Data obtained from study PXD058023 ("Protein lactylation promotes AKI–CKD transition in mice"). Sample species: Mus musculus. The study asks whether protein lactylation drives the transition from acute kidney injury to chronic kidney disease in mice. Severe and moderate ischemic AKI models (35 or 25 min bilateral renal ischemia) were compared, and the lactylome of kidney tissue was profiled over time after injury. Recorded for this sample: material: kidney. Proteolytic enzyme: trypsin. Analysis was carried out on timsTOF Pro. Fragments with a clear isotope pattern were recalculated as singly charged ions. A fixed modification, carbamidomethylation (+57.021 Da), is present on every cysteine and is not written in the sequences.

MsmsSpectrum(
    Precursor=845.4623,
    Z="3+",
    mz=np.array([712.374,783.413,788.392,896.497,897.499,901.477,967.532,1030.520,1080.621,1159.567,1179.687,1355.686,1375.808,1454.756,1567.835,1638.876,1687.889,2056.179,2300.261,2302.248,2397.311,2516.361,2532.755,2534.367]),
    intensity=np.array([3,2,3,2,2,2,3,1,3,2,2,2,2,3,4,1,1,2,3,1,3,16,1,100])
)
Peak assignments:
  712.374 y(5)
  783.413 y(6)
  896.497 y(7)
  967.532 y(8)
  1080.621 y(9)
  1179.687 y(10)
  1375.808 y(12)
  2056.179 y(18)
  2300.261 y(20)
  2397.311 y(21)
  788.392 b(7)
  901.477 b(8)
  1030.520 b(9)
  1159.567 b(10)
  1355.686 b(12)
  1454.756 b(13)
  1567.835 b(14)
  1638.876 b(15)
  2534.367 p
Hits: {"HPDEPVLLEEPVVLALAEK[+86.0368]HGR": "very likely, 90%"}
Modifications: hydroxyisobutyrylation on K19; Theoretical neutral mass: 2533.3540 Da; Share of listed intensity explained: 86%; Bonds covered: 13 of 21; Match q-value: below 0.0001; From protein: Aldo-keto reductase family 1 member A1 (Akr1a1, Q9JII6); Protein's organism: Mus musculus; Observed mass: 2533.365 Da; Stretches of unproven order: D3-E4, P5-L7, P11-V12, E18-R22